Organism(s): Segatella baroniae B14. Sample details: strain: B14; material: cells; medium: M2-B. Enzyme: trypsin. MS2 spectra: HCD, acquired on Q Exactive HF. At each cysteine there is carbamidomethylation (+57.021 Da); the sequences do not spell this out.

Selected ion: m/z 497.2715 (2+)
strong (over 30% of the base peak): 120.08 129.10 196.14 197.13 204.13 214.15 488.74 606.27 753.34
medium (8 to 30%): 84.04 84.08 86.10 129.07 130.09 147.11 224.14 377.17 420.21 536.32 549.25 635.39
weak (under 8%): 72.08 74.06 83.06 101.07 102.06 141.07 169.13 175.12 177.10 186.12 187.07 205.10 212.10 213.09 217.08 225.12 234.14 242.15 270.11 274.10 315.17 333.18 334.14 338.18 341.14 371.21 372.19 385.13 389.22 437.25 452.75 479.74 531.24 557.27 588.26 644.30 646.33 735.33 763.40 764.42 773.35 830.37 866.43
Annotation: 175.12 is y1 +R, 338.18 is y2 +Y, 437.25 is y3 +V, 536.32 is y4 +V, 635.39 is y5 +V, 129.07 is b2 +AG, 452.75 is y8-H2O++, 212.10 is b3-H2O, 341.14 is b4-H2O, 101.07 is a2, 72.08 is Imm-V, 74.06 is Imm-T, 84.04 is Imm-E-H2O, 102.06 is Imm-E
Potential peptides:
  AGTEVVVYR [90%]
Formula: C44H72N12O14
Monoisotopic mass: 992.5291 Da
Precursor mass error: -0.7 ppm
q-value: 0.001
Source protein: Uncharacterized protein (PBR_1728, D8DW07)
Observed mass: 992.528 Da